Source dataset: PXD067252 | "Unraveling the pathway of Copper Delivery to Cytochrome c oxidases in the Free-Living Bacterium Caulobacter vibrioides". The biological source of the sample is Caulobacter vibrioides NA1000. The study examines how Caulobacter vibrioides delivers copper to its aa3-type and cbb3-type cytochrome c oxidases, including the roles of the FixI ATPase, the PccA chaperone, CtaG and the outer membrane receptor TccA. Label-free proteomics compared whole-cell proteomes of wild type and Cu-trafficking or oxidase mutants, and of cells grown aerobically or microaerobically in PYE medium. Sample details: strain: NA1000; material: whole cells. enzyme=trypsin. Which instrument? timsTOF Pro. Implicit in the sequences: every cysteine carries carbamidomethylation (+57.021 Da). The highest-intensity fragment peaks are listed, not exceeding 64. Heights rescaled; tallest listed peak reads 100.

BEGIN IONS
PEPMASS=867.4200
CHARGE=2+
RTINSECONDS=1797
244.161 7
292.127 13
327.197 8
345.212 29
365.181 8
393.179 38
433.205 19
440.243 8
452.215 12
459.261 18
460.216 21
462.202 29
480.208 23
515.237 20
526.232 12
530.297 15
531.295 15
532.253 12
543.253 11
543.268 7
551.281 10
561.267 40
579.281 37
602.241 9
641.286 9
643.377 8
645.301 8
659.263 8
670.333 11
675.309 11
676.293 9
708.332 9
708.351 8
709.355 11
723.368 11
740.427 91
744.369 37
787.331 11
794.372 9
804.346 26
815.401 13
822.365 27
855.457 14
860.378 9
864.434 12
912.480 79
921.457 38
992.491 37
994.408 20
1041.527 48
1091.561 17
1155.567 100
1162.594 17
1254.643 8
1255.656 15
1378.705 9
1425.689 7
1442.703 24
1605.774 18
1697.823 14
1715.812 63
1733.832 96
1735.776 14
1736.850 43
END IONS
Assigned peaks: {"1155.57": "y11", "1733.83": "parent", "740.43": "y7", "912.48": "y9", "1041.53": "y10", "561.27": "b6-H2O", "393.18": "b4", "579.28": "b6", "462.20": "b5-H2O", "345.21": "y3", "822.37": "b8", "804.35": "b8-H2O", "1442.70": "y14", "480.21": "b5", "994.41": "b10", "459.26": "y4", "1605.77": "y15", "530.30": "y5", "855.46": "y8", "292.13": "b3", "452.22": "a5", "675.31": "b7-H2O", "551.28": "a6", "794.37": "y15-H2O^2", "676.29": "b7-NH3", "643.38": "y6", "365.18": "a4", "327.20": "y3-H2O", "1254.64": "y12", "1425.69": "y14-NH3"}
First choice: GAYTSVNQ(deam)GDPLANTPK - 0.99
Mods: deamidation on Q8
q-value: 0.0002
Protein: TonB-dependent receptor (CCNA_00028, A0A0H3C5S7)
Position in protein: 655-671
Species: Caulobacter vibrioides
Observed mass: 1732.825 Da
Order taken from the database: G1-A2, T15-K17